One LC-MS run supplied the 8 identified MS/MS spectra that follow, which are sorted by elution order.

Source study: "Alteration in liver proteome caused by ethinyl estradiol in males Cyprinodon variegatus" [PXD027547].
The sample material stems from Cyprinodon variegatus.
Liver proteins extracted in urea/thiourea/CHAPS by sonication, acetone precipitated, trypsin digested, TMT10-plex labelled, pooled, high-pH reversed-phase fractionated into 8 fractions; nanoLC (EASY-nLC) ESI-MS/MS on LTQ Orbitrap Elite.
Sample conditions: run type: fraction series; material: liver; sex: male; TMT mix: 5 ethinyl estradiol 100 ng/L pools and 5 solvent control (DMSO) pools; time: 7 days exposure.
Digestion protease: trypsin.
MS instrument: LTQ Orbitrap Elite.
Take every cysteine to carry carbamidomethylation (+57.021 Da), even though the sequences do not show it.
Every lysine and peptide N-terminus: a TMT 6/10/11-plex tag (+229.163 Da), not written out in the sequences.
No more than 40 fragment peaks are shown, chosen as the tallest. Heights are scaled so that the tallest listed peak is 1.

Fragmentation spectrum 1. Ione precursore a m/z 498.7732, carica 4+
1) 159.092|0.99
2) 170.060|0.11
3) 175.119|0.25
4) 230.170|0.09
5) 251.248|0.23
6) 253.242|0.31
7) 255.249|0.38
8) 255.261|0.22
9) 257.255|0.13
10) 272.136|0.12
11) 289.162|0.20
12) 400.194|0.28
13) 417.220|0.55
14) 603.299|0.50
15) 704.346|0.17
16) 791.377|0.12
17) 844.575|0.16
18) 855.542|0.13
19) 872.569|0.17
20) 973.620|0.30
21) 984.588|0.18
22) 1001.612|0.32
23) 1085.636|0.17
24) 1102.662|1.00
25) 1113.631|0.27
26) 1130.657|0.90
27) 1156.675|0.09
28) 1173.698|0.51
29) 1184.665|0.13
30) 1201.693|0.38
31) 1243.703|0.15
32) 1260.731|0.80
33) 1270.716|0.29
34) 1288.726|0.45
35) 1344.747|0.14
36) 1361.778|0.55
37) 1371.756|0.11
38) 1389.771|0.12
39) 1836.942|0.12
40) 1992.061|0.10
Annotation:
* 175.119 = y1 +R
* 289.162 = y2 +N
* 417.220 = y3 +Q
* 603.299 = y4 +W
* 704.346 = y5 +T
* 791.377 = y6 +S
* 872.569 = b3 +RKE
* 1001.612 = b4 +E
* 1130.657 = b5 +E
* 1201.693 = b6 +A
* 1288.726 = b7 +S
* 1389.771 = b8 +T
* 272.136 = y2-17
* 400.194 = y3-17
* 855.542 = b3-17
* 984.588 = b4-17
* 1113.631 = b5-17
* 1184.665 = b6-17
* 1270.716 = b7-18
* 1371.756 = b8-18
* 844.575 = a3
* 973.620 = a4
* 1102.662 = a5
* 1173.698 = a6
* 1260.731 = a7
* 1361.778 = a8
* 1992.061 = precursor
* 159.092 = W immonium
* 230.170 = tag ion
Likeliest peptide: RKEEEASTWQNR
Estimated probability: 0.99
Calculated mass: 1991.0590 Da
Protein: Ezrin b (A0A3Q2DNY9)
Protein positions: 437-448

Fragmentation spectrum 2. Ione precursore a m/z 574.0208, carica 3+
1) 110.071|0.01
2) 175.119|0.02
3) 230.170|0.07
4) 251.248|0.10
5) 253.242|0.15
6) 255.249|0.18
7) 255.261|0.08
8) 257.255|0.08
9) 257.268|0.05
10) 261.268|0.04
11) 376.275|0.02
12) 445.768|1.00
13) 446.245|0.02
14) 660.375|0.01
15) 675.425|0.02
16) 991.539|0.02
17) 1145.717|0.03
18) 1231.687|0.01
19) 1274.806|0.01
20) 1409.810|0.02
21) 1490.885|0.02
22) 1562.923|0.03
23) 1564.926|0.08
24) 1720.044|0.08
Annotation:
* 376.275 = y1 +K
* 675.425 = y4 +GEI
* 1274.806 = y7 +LEK
* 446.245 = b2 +TD
* 1231.687 = b7
* 1720.044 = precursor
* 230.170 = tag ion
Likeliest peptide: TDLEKGEIK
Estimated probability: 0.90
Calculated mass: 1719.0387 Da
Protein: Coatomer subunit beta (A0A3Q2DQT9)
Protein positions: 28-36

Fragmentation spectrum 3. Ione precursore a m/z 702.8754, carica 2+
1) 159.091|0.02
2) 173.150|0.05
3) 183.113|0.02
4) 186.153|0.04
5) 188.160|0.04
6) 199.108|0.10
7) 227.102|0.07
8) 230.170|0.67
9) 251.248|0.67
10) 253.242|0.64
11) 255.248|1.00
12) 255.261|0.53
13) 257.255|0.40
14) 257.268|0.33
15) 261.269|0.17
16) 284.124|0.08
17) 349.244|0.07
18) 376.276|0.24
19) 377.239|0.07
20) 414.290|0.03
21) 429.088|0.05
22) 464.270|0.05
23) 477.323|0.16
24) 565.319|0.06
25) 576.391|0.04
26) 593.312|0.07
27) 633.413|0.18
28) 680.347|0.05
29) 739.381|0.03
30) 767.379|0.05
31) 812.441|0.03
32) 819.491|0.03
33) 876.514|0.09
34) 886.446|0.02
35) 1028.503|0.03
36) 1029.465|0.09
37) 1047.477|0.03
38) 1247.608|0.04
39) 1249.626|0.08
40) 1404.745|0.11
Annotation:
* 376.276 = y1 +K
* 812.441 = y5
* 1028.503 = y7 +SE
* 377.239 = b1 +F
* 464.270 = b2 +S
* 593.312 = b3 +E
* 680.347 = b4 +S
* 767.379 = b5 +S
* 1029.465 = b7 +FD
* 349.244 = a1
* 565.319 = a3
* 739.381 = a5
* 1404.745 = precursor
* 230.170 = tag ion
Likeliest peptide: FSESSFDK
Estimated probability: 0.90
Calculated mass: 1403.7338 Da
Protein: Probable imidazolonepropionase (A0A3Q2FY18)
Protein positions: 63-70

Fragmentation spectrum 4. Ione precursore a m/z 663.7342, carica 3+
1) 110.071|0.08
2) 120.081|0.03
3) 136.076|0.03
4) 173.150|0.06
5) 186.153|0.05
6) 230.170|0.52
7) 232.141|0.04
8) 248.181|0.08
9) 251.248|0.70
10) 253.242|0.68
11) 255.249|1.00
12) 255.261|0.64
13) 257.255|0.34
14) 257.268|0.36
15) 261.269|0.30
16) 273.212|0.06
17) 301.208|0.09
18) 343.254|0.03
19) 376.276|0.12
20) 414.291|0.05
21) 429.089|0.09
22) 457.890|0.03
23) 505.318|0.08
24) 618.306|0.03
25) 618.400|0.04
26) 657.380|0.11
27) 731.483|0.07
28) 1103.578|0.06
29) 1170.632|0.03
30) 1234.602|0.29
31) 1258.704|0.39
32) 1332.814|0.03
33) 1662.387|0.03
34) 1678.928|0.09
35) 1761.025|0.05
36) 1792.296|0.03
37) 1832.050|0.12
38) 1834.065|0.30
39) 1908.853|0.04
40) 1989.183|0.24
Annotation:
* 376.276 = y1 +K
* 505.318 = y2 +E
* 618.400 = y3 +I
* 731.483 = y4 +I
* 1332.814 = y7 +KED
* 301.208 = b1 +A
* 414.291 = b2 +L
* 657.380 = b4 +QD
* 1258.704 = b7 +KED
* 273.212 = a1
* 1989.183 = precursor
* 230.170 = tag ion
Likeliest peptide: ALQDKEDIIEK
Estimated probability: 0.90
Calculated mass: 1988.1762 Da
Protein: PRKC, apoptosis, WT1, regulator (A0A3Q2D621)
Protein positions: 298-308

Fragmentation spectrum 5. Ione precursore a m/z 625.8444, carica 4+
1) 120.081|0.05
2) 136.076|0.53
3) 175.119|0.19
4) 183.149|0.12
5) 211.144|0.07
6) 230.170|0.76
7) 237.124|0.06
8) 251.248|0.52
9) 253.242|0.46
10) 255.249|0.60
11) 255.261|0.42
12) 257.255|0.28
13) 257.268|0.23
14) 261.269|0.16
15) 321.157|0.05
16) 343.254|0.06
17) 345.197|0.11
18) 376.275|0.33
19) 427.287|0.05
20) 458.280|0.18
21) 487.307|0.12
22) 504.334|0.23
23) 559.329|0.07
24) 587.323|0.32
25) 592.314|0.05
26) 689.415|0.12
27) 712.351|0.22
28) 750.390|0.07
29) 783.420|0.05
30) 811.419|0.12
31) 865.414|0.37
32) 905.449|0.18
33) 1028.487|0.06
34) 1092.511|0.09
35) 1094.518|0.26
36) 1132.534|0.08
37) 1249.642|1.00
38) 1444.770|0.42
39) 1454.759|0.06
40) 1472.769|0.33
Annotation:
* 376.275 = y1 +K
* 504.334 = y2 +Q
* 689.415 = y4 +GQ
* 343.254 = b1 +I
* 458.280 = b2 +D
* 587.323 = b3 +E
* 750.390 = b4 +Y
* 865.414 = b5 +D
* 1028.487 = b6 +Y
* 1472.769 = b8 +SK
* 487.307 = y2-17
* 1454.759 = b8-18
* 559.329 = a3
* 1444.770 = a8
* 136.076 = Y immonium
* 230.170 = tag ion
Likeliest peptide: IDEYDYSKPLEGQQK
Estimated probability: 0.99
Calculated mass: 2499.3466 Da
Protein: Succinate dehydrogenase [ubiquinone] flavoprotein subunit, mitochondrial (A0A3Q2DQ87)
Protein positions: 600-614

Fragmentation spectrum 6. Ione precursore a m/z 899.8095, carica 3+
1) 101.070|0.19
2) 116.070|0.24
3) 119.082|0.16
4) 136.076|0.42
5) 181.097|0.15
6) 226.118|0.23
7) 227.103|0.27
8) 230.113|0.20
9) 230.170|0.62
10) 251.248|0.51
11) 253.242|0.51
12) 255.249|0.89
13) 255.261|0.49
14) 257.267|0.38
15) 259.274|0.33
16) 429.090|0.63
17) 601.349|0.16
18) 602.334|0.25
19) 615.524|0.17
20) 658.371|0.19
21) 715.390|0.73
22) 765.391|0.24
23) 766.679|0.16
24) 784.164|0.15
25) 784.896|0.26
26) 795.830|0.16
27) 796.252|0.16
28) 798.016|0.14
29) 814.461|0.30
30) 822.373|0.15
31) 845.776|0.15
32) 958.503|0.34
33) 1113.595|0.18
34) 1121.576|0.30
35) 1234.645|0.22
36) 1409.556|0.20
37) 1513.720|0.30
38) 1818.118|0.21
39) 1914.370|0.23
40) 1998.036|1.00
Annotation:
* 116.070 = y1 +P
* 601.349 = b4
* 658.371 = b5 +G
* 715.390 = b6 +G
* 814.461 = b7 +V
* 958.503 = b9 +GS
* 1121.576 = b10 +Y
* 1234.645 = b11 +I
* 226.118 = y2-18
* 227.103 = y2-17
* 602.334 = int. DKE
* 765.391 = int. YDKE
* 101.070 = Q immonium
* 136.076 = Y immonium
* 230.170 = tag ion
Likeliest peptide: GVNTGGVGSYIYDKEPSAVTQP
Estimated probability: 0.90
Calculated mass: 2696.4063 Da

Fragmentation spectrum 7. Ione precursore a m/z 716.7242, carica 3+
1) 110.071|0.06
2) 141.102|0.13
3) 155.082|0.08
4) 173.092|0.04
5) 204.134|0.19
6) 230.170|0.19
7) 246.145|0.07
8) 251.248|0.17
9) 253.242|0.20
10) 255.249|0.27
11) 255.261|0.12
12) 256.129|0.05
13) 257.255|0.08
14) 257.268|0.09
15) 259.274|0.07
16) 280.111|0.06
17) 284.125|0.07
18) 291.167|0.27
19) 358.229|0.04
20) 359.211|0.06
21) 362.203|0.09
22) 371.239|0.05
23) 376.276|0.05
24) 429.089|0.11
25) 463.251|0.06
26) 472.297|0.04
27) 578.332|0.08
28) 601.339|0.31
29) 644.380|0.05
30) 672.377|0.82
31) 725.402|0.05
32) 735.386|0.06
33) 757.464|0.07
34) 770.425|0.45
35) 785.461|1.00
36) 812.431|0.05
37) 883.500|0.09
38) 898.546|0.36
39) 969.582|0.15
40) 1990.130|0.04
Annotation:
* 376.276 = y1 +K
* 578.332 = y3 +DS
* 725.402 = y4 +F
* 812.431 = y5 +S
* 358.229 = b1 +Q
* 770.425 = b5
* 883.500 = b6 +I
* 230.170 = tag ion
Likeliest peptide: QSPIDIVPGEASFDSK
Estimated probability: 0.90
Calculated mass: 2147.1516 Da
Protein: Carbonic anhydrase (A0A3Q2G2H2)
Protein positions: 28-43

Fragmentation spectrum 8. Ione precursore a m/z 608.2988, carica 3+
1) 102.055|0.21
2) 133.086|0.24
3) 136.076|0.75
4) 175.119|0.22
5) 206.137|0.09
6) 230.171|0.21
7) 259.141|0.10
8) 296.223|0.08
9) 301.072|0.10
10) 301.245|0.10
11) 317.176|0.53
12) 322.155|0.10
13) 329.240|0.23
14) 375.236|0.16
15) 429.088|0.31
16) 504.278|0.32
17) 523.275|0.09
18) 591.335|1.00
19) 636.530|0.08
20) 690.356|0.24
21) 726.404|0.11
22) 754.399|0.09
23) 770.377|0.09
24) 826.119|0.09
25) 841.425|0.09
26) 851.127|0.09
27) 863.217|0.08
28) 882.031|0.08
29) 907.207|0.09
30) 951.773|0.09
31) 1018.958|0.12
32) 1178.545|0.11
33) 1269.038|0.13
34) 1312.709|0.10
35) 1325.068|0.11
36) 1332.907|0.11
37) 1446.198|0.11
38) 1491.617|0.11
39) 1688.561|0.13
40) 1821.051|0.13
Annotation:
* 175.119 = y1 +R
* 375.236 = y3 +VT
* 504.278 = y4 +E
* 690.356 = y5 +W
* 329.240 = b1 +V
* 591.335 = b3 +FD
* 754.399 = b4 +Y
* 841.425 = b5 +S
* 259.141 = y2-17
* 301.245 = a1
* 726.404 = a4
* 102.055 = E immonium
* 136.076 = Y immonium
* 230.171 = tag ion
Likeliest peptide: VFDYSEYWEVTR
Estimated probability: 0.99
Calculated mass: 1821.8777 Da